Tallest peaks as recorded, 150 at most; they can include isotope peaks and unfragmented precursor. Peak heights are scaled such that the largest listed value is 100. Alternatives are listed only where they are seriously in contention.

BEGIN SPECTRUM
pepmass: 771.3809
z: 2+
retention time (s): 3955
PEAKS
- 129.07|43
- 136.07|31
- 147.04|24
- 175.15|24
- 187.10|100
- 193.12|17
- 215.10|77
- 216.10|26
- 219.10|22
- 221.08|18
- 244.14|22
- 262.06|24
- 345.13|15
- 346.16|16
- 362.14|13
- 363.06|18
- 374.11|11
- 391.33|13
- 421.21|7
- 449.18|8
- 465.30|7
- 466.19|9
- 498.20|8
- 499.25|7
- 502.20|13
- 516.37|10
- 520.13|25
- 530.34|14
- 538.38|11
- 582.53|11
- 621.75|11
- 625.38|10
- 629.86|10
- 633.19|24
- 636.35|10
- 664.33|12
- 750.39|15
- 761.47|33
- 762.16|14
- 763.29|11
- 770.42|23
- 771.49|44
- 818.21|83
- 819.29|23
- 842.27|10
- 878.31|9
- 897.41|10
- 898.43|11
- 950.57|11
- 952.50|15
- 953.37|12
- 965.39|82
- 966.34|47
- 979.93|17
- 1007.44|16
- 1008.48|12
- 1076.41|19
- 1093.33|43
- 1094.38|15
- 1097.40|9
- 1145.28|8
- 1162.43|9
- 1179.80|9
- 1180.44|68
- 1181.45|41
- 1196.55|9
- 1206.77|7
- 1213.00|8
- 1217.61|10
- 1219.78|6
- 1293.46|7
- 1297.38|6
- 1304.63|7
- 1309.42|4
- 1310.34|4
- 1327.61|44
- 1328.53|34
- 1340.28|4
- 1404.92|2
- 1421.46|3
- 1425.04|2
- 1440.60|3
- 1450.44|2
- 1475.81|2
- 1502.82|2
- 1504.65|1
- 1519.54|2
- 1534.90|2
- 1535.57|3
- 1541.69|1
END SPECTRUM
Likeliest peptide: TLFSQFGQIEESR
Match confidence: 0.99
Also possible: none
Formula: C68H104N18O23
Error: -3.2 ppm
Intensity explained: 58%
Cleavages seen: 12 of 12
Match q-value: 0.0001
Observed mass: 1540.747 Da
Order taken from the database: none
Annotation:
175.15  y1
187.10  a2
215.10  b2
244.14  y2-18
262.06  y2
362.14  b3
374.11  y3-17
391.33  y3
421.21  a4
449.18  b4
502.20  y4-18
520.13  y4
633.19  y5
664.33  y11(2+)
761.47  y6
762.16  precursor-18(2+)
818.21  y7
819.29  y7 isotope
965.39  y8
966.34  y8 isotope
1076.41  y9-17
1093.33  y9
1094.38  y9 isotope
1162.43  y10-18
1180.44  y10
1181.45  y10 isotope
1309.42  y11-18
1310.34  y11-17
1327.61  y11
1328.53  y11 isotope
1440.60  y12

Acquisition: The sample was sourced from Xenopus laevis. Sample conditions: material: egg extract; extract: biotinylated H3.3 N-terminal tail peptide pull-down, streptavidin beads. The peptides result from digestion with trypsin. The measurements used Orbitrap Fusion as the mass spectrometer and HCD for fragmentation. Fragment m/z values are accurate only to about 0.5.